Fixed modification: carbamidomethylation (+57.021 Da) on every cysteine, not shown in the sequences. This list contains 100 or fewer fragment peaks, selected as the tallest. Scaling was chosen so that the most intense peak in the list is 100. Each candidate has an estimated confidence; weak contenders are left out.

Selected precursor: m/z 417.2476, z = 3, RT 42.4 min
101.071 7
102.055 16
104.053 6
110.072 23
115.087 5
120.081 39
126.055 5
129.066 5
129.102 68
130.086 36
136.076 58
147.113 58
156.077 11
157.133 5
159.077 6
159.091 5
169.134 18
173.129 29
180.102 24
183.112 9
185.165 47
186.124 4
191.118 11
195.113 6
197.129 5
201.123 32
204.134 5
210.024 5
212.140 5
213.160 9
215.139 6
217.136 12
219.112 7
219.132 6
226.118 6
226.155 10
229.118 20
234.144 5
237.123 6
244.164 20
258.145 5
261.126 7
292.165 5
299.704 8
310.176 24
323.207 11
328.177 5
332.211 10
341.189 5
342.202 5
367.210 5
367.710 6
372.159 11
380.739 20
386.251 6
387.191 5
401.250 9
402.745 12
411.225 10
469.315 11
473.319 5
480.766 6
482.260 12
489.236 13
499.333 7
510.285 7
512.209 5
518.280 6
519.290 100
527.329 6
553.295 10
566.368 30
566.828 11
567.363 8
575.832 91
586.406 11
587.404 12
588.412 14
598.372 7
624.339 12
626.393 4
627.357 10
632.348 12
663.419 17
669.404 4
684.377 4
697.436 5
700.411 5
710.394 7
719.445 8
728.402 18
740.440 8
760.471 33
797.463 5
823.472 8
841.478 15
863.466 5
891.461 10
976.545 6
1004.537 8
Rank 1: VLSRAVAAATYK, confident
Error: +1.6 ppm
Organism: Homo sapiens
Neutral mass: 1248.721 Da
Fragment assignments: 129.102 y1-H2O, 130.086 y1-NH3, 136.076 immonium Y, 147.113 y1, 185.165 a2, 213.160 b2, 292.165 y2-H2O, 310.176 y2, 411.225 y3, 482.260 y4, 499.333 a5, 510.285 y10-H2O²⁺, 519.290 y10²⁺, 527.329 b5, 553.295 y5, 566.828 y11-H2O²⁺, 575.832 y11²⁺, 624.339 y6, 626.393 b6, 697.436 b7
Likely also present: VEIM[Oxidation]PPPPKPK/3 at m/z 416.91, with 229.118 b2, 244.164 y2, 342.202 b3, 469.315 y4, 489.236 b4, 566.368 y5, 663.419 y6, 760.471 y7

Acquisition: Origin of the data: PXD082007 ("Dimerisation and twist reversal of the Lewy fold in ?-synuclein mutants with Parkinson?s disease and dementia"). In terms of species, the sample is from Homo sapiens. Digestion: trypsin. The fragmentation method was HCD.